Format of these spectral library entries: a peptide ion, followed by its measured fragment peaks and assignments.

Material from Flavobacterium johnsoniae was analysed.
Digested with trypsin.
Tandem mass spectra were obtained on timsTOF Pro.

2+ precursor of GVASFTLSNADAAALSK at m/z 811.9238
(234.1418 : 5)[y2] (284.1631 : 4) (297.1529 : 11)[b4-H2O] (315.1623 : 7)[b4] (318.1438 : 5)
(330.1767 : 5) (336.1586 : 4) (341.1940 : 4) (345.1539 : 7) (347.2247 : 12)[y3]
(373.1859 : 12) (389.1821 : 9) (407.1902 : 4)[int(ASFT)] (416.2292 : 7) (417.2137 : 7)
(418.2657 : 24)[y4] (434.2379 : 12)[a5] (444.2238 : 30)[b5-H2O] (462.2368 : 8)[b5] (488.2480 : 5)
(489.3009 : 12)[y5] (500.2542 : 8) (502.2668 : 7) (517.2642 : 5) (518.2827 : 4)
(535.2856 : 17)[a6] (545.2711 : 13)[b6-H2O] (545.2822 : 4) (560.3382 : 15)[y6] (563.2818 : 16)[b6]
(580.7946 : 7) (601.2562 : 5) (630.3373 : 5) (640.3433 : 15) (648.3705 : 12)
(658.3560 : 28)[b7-H2O] (675.3652 : 40)[y7] (689.3593 : 4)[y14-H2O^2] (690.3605 : 4) (725.3688 : 10)[y15-NH3^2]
(729.8736 : 4) (735.3914 : 4) (744.3594 : 5) (745.3931 : 21)[b8-H2O] (763.3986 : 6)[b8]
(793.4153 : 6) (801.3696 : 4) (860.4516 : 42)[y9] (930.4525 : 5)[b10-H2O] (947.4795 : 100)[y10]
(1042.5601 : 4)[y11-H2O] (1060.5605 : 50)[y11] (1144.5795 : 6)[y12-NH3] (1156.5168 : 10) (1161.6149 : 62)[y12]
(1276.6134 : 5)[b14] (1308.6721 : 5)[y13] (1371.6949 : 6)[b15-H2O] (1396.7205 : 5) (1466.7533 : 11)[y15]
(1585.8208 : 9) (1604.8191 : 28) (1620.7098 : 24) (1622.8329 : 25)[parent]
Confidence in the match: very strong